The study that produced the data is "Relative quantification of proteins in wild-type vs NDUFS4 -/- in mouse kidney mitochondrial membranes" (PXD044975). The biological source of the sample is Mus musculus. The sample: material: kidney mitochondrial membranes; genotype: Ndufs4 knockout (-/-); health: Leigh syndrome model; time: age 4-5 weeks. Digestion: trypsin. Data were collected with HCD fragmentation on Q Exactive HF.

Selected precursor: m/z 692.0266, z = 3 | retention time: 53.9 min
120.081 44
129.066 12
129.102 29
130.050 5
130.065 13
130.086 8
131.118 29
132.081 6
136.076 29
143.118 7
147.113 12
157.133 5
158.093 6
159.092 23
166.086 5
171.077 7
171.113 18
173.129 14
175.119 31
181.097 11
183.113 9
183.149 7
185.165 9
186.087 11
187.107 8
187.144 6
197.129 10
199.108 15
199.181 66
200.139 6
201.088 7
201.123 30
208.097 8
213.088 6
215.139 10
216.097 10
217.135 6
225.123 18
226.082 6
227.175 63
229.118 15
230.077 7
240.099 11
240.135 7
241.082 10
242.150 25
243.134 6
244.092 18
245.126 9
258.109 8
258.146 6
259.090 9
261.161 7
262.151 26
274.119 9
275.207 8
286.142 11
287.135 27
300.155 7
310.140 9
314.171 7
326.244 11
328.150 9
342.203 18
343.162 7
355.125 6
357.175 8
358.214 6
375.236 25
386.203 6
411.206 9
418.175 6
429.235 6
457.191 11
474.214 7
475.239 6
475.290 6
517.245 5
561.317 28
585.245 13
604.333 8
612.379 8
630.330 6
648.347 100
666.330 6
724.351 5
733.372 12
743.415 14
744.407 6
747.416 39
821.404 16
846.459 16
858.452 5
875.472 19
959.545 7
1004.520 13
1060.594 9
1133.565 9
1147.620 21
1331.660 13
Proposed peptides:
  LLVTGQMPTEEQVSWLSR - almost certain, 99%
Mods: none
Molecular formula: C91H148N24O29S
Backbone bonds with an ion: 12 of 17
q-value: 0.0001
Protein match: Citrate synthase, mitochondrial (Cs, Q9CZU6)
Location: 122-139
Species: Mus musculus
Termini: one end was not made by the enzyme
Order not fixed by the main ion series: T4-M7, P8-T9
Fragment annotation:
m/z 175.119: y1
m/z 262.151: y2
m/z 375.236: y3
m/z 561.317: y4
m/z 648.347: y5
m/z 747.416: y6
m/z 875.472: y7
m/z 1004.520: y8
m/z 1133.565: y9
m/z 1331.660: y11
m/z 666.330: y11^2
m/z 227.175: b2
m/z 326.244: b3
m/z 743.415: b7
m/z 158.093: y1-NH3
m/z 245.126: y2-NH3
m/z 630.330: y5-H2O
m/z 858.452: y7-NH3
m/z 429.235: y7-H2O^2
m/z 199.181: a2
m/z 240.135: int VTG-H2O
m/z 258.146: int VTG
m/z 287.135: int TGQ
m/z 310.140: int PTE-H2O
m/z 328.150: int PTE
m/z 357.175: int EQV
m/z 386.203: int VTGQ
m/z 418.175: int TGQM
m/z 457.191: int PTEE
m/z 159.092: imm W